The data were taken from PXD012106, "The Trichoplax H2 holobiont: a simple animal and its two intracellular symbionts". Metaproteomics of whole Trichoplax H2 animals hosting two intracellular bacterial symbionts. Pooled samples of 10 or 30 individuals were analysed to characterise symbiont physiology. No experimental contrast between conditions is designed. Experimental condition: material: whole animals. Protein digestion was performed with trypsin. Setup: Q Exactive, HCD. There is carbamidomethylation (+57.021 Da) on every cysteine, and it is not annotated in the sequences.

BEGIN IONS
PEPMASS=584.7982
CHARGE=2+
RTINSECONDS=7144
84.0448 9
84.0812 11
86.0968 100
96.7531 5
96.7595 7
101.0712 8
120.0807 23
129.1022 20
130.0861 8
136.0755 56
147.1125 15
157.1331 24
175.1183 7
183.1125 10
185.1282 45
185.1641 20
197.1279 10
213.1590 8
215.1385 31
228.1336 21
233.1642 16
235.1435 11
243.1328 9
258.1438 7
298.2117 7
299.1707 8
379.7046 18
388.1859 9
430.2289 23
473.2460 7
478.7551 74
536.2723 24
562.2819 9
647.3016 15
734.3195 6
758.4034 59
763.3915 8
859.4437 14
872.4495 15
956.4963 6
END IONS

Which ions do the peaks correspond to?
86.0968 (L/I immonium); 136.0755 (Y immonium); 215.1385 (a2); 536.2723 (y4); 129.1022 (y1-H2O); 147.1125 (y1); 647.3016 (y5-NH3); 84.0812 (K-NH3 immonium); 84.0448 (E-H2O immonium); 388.1859 (b3-H2O); 243.1328 (b2); 763.3915 (y6); 130.0861 (y1-NH3); 101.0712 (Q immonium); 258.1438 (y2-H2O)

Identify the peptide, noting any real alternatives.
1. ELYVQPYEK	0.99

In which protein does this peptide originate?
Terpene cyclase/mutase family member (TRIADDRAFT_22852, B3RQW9, Trichoplax adhaerens), residues 253 to 261.

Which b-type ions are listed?
b2.